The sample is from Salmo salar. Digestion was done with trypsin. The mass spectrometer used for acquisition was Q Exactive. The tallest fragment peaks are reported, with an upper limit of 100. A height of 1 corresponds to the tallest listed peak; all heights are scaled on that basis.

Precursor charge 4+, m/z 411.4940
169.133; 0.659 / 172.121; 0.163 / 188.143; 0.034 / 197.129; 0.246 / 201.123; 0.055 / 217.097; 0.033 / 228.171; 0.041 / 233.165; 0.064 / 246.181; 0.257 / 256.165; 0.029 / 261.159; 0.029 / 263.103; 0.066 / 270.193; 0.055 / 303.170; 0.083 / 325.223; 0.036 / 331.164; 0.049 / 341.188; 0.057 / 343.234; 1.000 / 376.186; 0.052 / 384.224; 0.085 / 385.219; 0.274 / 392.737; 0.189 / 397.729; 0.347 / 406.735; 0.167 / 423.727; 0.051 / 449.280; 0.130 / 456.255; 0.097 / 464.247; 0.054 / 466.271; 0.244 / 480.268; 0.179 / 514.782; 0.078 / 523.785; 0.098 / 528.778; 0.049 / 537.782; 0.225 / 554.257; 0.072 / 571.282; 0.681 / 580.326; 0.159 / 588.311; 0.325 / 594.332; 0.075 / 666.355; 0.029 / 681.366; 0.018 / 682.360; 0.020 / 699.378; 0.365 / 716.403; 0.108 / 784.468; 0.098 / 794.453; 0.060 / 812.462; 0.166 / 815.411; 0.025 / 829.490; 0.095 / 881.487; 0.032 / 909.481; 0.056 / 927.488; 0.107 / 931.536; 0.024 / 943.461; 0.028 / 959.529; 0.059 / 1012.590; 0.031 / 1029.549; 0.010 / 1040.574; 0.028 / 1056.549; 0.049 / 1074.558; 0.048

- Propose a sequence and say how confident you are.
  RLDADKIFDLLPVK
Chance of being right: 0.99

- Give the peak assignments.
  246.181 = y2 +VK | 343.234 = y3 +P | 172.121 = y3++ | 270.193 = b2 +RL | 385.219 = b3 +D | 456.255 = b4 +A | 571.282 = b5 +D | 699.378 = b6 +K | 812.462 = b7 +I | 406.735 = b7++ | 959.529 = b8 +F | 480.268 = b8++ | 1074.558 = b9 +D | 537.782 = b9++ | 228.171 = y2-H2O | 325.223 = y3-H2O | 554.257 = b5-NH3 | 681.366 = b6-H2O | 341.188 = b6-H2O++ | 794.453 = b7-H2O | 397.729 = b7-H2O++ | 1056.549 = b9-H2O | 528.778 = b9-H2O++ | 784.468 = a7 | 931.536 = a8 | 169.133 = internal PV-CO | 197.129 = internal PV | 233.165 = internal IF-CO | 261.159 = internal IF | 263.103 = internal FD | 376.186 = internal IFD

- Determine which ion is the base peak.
  The annotation at m/z 343.234 is y3, which stands for the last 3 residues (PVK), charge 1+.